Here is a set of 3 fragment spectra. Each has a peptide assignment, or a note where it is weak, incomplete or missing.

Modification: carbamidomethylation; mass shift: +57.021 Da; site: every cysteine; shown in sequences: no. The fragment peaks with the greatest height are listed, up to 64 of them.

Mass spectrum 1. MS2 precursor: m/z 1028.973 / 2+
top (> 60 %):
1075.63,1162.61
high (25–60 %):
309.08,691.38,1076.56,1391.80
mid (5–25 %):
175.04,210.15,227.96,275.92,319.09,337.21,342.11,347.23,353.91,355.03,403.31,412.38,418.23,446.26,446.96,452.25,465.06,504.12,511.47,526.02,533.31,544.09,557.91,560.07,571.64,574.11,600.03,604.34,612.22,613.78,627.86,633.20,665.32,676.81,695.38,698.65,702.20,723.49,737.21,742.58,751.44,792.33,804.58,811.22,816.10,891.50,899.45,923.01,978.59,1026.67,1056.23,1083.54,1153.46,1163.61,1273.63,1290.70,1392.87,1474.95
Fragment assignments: y1 +R (175.04); y3 +GD (347.23); y4 +V (446.26); y5 +S (533.31); y6 +A (604.34); y7 +S (691.38); y8 +L (804.58); y9 +S (891.50); y10 +S (978.59); y11 +P (1075.63); y12 +S (1162.61); y13 +Q (1290.70); y14 +T (1391.80); b2 +CD (275.92); y13-NH3 (1273.63); y11 13C (1076.56); y12 13C (1163.61); y14 13C (1392.87)
Matches:
- CDIQM(ox)TQSPSSLSASVGDR via the M+2 peak: 85%
Calculated mass: 2053.9045 Da

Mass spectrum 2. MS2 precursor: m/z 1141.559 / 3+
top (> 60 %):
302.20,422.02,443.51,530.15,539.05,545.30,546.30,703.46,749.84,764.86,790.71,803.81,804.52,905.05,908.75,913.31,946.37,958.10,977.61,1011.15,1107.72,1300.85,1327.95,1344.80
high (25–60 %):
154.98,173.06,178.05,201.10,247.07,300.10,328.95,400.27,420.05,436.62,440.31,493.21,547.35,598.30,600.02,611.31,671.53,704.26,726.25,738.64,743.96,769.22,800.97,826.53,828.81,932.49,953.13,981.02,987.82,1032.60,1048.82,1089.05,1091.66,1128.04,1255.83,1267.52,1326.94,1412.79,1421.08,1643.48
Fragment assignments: y5 (545.30); y9 (1032.60); b2 +AE (201.10); b3 +Q (328.95); y4-H2O (440.31); a2 (173.06)
Matches:
- AEQYQPLTASVSLQNSLDAPM(ox)EDCVISILGR via the M+1 peak: 45%

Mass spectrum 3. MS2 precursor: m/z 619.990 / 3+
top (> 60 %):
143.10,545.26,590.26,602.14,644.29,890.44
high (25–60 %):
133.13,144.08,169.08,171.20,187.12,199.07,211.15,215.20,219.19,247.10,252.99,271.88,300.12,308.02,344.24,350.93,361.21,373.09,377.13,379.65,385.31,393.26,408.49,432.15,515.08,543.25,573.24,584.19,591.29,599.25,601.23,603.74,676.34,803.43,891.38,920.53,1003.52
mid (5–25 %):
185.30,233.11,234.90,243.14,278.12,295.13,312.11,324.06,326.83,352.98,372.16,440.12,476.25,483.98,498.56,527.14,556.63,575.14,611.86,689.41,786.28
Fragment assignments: y3 +SDR (377.13); y4 +V (476.25); y5 +N (590.26); y6 +V (689.41); y7 +N (803.43); y8 +S (890.44); y9 +L (1003.52); b3 +CAE (361.21); b4 +A (432.15); b5 +L (545.26); b6 +V (644.29); a1 (133.13); y5 13C (591.29); y8 13C (891.38)
Matches:
- CAEALVPLLSNVNVSDR via the M+1 peak: 99%
Calculated mass: 1855.9462 Da

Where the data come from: The biological material was derived from Homo sapiens. Immunoprecipitates run briefly into 10% SDS-PAGE, whole lane excised, in-gel tryptic digestion; nano-LC on Acclaim PepMap C18 (150 min gradient) with Orbitrap Fusion, positive nano-ESI, data-dependent HCD MS2 in ion trap. The sample: material: red blood cells; treatment: immunoprecipitation with anti-Era plasma. Proteolysis was carried out with trypsin. Measured on Orbitrap Fusion (HCD). Fragment tolerance: 0.5 m/z.